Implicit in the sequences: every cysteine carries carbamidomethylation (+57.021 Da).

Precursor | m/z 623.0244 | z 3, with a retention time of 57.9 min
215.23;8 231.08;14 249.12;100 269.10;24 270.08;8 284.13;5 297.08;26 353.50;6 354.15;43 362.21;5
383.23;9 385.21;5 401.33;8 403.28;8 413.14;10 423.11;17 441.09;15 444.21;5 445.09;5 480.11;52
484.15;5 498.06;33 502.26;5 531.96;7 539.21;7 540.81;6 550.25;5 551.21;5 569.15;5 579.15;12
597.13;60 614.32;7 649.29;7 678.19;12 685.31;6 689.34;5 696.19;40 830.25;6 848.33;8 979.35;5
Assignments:
689.34  y6
413.14  b9^2
498.06  b11^2 +IG
696.19  b15-18^2
ID: TGVIEIGPGIGALTEQLAK - low, 60%

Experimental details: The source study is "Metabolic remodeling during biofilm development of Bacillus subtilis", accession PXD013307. Sample origin: Bacillus subtilis subsp. subtilis NCIB 3610 = ATCC 6051 = DSM 10. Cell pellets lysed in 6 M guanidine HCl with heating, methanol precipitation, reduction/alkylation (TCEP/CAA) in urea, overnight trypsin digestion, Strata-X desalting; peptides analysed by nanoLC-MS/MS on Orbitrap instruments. Recorded for this sample: strain: NCIB 3610; material: pellicle biofilm cells; time: 28 h. Proteolysis was carried out with trypsin. The fragments were produced by HCD. Fragments were measured at unit resolution, so match them within 0.5 m/z.